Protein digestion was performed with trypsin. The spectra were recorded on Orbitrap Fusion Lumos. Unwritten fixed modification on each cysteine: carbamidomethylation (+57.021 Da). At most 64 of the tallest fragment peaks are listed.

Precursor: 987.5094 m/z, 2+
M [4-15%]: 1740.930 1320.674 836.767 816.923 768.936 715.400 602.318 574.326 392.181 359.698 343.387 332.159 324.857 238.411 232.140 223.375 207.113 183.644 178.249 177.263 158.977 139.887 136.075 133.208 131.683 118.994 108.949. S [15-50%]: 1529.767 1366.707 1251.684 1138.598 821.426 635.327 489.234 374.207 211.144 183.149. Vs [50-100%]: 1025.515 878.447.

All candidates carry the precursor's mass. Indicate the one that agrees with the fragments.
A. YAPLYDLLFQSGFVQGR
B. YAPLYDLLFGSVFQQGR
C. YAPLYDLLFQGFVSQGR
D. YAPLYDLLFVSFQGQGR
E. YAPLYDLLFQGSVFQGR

Option: B; peptide: YAPLYDLLFGSVFQQGR.

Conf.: 99%
Fragment annotation:
| m/z | ion |
|---|---|
| 232.140 | y2+ |
| 635.327 | y5+ |
| 821.426 | y7+ |
| 878.447 | y8+ |
| 1025.515 | y9+ |
| 1138.598 | y10+ |
| 1251.684 | y11+ |
| 1366.707 | y12+ |
| 1529.767 | y13+ |
| 332.159 | b3+ |
| 207.113 | a2+ |
| 183.149 | int. PL-CO |
| 211.144 | int. PL |
| 374.207 | int. PLY |
| 392.181 | int. LYD |
| 489.234 | int. PLYD |
| 602.318 | int. PLYDL |
| 715.400 | int. PLYDLL |
| 136.075 | imm Y |